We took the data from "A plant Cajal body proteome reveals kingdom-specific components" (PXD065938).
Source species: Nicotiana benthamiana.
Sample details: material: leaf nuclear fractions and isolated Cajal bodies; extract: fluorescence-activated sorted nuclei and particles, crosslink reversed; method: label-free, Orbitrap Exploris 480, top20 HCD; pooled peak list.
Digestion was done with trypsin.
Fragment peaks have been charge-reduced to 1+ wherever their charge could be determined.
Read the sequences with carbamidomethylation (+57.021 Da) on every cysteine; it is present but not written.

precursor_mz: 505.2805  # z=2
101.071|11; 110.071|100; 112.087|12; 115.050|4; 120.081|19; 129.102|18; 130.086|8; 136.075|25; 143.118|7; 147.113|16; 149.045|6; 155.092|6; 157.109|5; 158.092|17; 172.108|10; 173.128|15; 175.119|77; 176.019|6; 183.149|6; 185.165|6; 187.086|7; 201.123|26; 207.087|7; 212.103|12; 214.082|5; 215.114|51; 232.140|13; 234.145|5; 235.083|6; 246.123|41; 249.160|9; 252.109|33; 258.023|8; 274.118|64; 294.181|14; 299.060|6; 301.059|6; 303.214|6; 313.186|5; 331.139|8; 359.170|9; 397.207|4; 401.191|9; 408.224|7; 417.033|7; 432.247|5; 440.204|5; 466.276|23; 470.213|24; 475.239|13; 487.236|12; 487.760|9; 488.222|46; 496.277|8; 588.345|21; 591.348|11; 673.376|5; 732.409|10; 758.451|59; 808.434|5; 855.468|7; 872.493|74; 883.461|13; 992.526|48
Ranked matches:
1. HNGLSIVGGR (99%)
Modified residues: none | Chemical formula: C42H72N16O13 | Matched intensity: 50% | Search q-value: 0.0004 | Measured neutral mass: 1008.546 Da
Assignments:
  110.07 imm(H)
  112.09 imm(R-17)
  115.05 int(GG)
  157.11 y1-18
  158.09 y1-17
  173.13 int(LS-28)
  175.12 y1
  201.12 int(LS)
  215.11 y2-17
  232.14 y2
  235.08 b2-17
  246.12 b5-18^2+
  252.11 b2
  496.28 parent-18^2+
  588.35 y6
  758.45 y8
  855.47 y9-17
  872.49 y9